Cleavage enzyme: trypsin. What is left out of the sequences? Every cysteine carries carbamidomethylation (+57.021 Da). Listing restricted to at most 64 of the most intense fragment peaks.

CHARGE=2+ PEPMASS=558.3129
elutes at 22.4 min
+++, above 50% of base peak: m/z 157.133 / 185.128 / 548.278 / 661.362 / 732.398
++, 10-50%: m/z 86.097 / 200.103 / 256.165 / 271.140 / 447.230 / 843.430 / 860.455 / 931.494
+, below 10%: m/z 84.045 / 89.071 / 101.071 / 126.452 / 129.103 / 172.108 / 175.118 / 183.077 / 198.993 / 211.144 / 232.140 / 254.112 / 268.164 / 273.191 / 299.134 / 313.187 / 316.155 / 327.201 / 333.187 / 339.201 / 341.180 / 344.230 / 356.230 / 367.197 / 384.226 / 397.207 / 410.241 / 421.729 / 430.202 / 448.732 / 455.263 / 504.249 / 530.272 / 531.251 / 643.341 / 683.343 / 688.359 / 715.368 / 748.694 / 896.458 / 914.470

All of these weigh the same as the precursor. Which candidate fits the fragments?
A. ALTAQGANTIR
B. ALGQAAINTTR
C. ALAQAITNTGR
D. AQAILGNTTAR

Candidate C. Compare the matched b and y ions: 3 for A, 3 for B, 13 for C and 5 for D.

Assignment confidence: very high
Ion assignments: imm(Q-NH3) 84.045, imm(L/I) 86.097, imm(Q) 101.071, a2 157.133, internal-AQ-CO 172.108, y1 175.118, b2 185.128, internal-AQ 200.103, y2 232.140, b3 256.165, internal-AQA 271.140, internal-LAQ 313.187, y3 333.187, a4 356.230, b4-NH3 367.197, b4 384.226, y8-H2O^2 421.729, y4-NH3 430.202, y4 447.230, b5 455.263, y5-H2O 530.272, y5-NH3 531.251, y5 548.278, y6 661.362, y7-NH3 715.368, y7 732.398, y8-NH3 843.430, y8 860.455, y9-NH3 914.470, y9 931.494